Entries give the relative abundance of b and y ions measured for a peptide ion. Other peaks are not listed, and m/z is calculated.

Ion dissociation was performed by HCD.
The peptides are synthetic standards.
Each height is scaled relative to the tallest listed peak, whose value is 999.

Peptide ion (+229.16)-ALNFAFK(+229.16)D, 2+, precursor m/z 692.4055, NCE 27
-----
301.207;330 [b1]
414.291;330 [b2]
491.303;110 [y2]
528.334;170 [b3]
625.887;999 [b7^2+]
638.371;170 [y3]
675.403;200 [b4]
709.408;230 [y4]
746.440;150 [b5]
856.477;120 [y5]
893.508;60 [b6]
970.520;170 [y6]
1083.604;150 [y7]
-----

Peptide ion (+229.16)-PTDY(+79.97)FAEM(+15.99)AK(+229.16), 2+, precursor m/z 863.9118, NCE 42
-----
327.223;30 [b1]
376.276;569 [y1]
428.271;190 [b2]
447.313;400 [y2]
543.298;999 [b3]
594.348;20 [y3]
723.391;20 [y4]
786.327;140 [b4]
933.396;150 [b5]
941.496;10 [y6]
1004.433;160 [b6]
1133.475;120 [b7]
-----

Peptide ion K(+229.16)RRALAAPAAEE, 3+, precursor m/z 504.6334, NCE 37
-----
148.060;579 [y1]
427.798;70 [b5^2+]
463.316;90 [b6^2+]
498.835;310 [b7^2+]
547.361;200 [b8^2+]
582.880;999 [b9^2+]
618.399;519 [b10^2+]
682.920;290 [b11^2+]
-----

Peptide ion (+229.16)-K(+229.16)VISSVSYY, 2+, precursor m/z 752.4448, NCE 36
-----
182.081;90 [y1]
345.145;120 [y2]
443.810;400 [b4^2+]
487.326;999 [b5^2+]
536.860;470 [b6^2+]
580.376;719 [b7^2+]
587.428;230 [b1]
661.908;60 [b8^2+]
686.497;180 [b2]
799.581;150 [b3]
886.613;140 [b4]
973.645;250 [b5]
1072.713;100 [b6]
1159.745;130 [b7]
-----

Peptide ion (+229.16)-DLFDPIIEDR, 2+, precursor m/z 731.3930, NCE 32
-----
175.119;280 [y1]
290.146;180 [y2]
345.197;130 [b1]
419.188;20 [y3]
458.281;80 [b2]
532.273;10 [y4]
605.350;70 [b3]
720.377;999 [b4]
742.409;989 [y6]
817.429;30 [b5]
857.436;30 [y7]
930.513;100 [b6]
1004.505;40 [y8]
1043.597;40 [b7]
1117.589;60 [y9]
1172.640;50 [b8]
1287.667;90 [b9]
-----